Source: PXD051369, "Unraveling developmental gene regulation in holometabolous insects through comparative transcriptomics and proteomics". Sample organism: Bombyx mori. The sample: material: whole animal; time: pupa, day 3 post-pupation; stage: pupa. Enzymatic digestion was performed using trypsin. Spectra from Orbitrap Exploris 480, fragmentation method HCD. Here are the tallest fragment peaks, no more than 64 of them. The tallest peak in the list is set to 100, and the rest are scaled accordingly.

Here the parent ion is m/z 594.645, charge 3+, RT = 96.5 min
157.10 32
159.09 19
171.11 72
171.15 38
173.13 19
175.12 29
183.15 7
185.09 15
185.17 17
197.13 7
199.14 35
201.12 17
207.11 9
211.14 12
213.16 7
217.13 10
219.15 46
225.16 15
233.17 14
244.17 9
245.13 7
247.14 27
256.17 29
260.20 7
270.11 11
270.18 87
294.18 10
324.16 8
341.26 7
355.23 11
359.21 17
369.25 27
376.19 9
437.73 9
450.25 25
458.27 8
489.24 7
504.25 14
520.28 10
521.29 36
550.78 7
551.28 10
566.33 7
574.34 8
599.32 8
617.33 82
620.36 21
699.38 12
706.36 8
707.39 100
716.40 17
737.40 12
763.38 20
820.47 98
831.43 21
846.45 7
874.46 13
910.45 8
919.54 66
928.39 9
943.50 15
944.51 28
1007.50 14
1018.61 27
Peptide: GVVVVAYSPFGTM(ox)VPSR (90%)
Theoretical neutral mass: 1780.9182 Da; Explained intensity: 16%; Stretches of unproven order: G1-V2, V5-S8, T12-M13, P15-S16
What each peak is: 157.10 [b2], 175.12 [y1], 256.17 [b3], 355.23 [b4], 359.21 [y3], 458.27 [y4], 504.25 [y9²⁺], 699.38 [y7-CH4SO], 706.36 [y6], 763.38 [y7], 846.45 [y8-CH4SO], 910.45 [y8], 943.50 [y9-CH4SO], 1007.50 [y9]